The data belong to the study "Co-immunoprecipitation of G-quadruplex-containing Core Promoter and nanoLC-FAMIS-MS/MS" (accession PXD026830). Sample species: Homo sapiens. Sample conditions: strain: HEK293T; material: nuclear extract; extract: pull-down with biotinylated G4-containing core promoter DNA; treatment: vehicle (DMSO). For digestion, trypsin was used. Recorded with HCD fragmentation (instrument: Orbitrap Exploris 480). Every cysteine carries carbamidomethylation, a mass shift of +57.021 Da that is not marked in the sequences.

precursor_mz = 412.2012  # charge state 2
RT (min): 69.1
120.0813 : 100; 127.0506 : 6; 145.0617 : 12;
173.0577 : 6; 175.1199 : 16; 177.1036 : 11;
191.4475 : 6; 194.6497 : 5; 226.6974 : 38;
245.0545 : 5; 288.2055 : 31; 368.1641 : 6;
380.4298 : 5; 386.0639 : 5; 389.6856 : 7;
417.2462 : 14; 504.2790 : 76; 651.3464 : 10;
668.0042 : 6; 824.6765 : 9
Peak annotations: y1 (175.12), y2 (288.21), y3 (417.25), y4 (504.28), y5 (651.35), b2 (173.06), a2 (145.06), immonium F (120.08)
Match: DGFSELR (prob. 0.99)
Calculated monoisotopic mass: 822.3872 Da
Precursor error: +0.8 ppm
Backbone bonds with an ion: 5 of 6
Neutral mass: 822.388 Da
Residues the ladder does not order: D1-G2